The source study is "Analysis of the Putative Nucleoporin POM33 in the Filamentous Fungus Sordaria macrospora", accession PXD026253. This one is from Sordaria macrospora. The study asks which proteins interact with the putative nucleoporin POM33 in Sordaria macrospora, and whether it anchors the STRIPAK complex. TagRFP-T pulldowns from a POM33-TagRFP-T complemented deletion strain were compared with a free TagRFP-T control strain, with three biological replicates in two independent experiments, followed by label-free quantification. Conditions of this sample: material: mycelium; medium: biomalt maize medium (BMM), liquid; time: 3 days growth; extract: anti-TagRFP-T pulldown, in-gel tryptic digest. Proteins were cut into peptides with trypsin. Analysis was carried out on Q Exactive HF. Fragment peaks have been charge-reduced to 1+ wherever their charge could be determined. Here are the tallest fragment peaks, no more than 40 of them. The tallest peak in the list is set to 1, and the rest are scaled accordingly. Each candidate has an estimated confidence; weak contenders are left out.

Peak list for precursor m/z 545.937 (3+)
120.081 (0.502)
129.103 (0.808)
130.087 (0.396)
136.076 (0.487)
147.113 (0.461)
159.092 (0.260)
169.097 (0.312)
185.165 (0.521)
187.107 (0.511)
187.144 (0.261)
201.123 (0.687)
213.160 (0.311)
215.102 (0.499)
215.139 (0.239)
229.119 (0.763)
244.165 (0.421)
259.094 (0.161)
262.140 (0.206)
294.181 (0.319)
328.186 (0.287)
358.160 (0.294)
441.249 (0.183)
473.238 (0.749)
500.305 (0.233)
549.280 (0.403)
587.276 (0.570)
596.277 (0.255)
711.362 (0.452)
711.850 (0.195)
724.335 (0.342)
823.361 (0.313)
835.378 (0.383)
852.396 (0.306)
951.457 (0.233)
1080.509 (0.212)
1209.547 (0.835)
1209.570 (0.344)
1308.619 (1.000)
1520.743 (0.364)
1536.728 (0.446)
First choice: VDIVEEVQHNPNDK
Confidence: 99%
Monoisotopic mass: 1634.7900 Da | Share of listed intensity explained: 71% | Cleavages seen: 12 of 13 | Organism: Sordaria macrospora | Precursor neutral mass: 1634.789 Da | Cleavage: one end was not made by the enzyme | Order not shown by the fragments: P11-N12
Peak labels:
129.103  y1-18
130.087  y1-17
147.113  y1
185.165  internal-IV-28
187.107  a2
201.123  internal-DI-28
213.160  internal-IV
215.102  b2
229.119  internal-DI
259.094  internal-EE
262.140  y2
328.186  b3
358.160  internal-VEE
473.238  y4
587.276  y5
596.277  y10-18^2+
711.362  y12^2+
724.335  y6
835.378  y7-17
852.396  y7
951.457  y8
1080.509  y9
1209.547  y10
1308.619  y11
1536.728  y13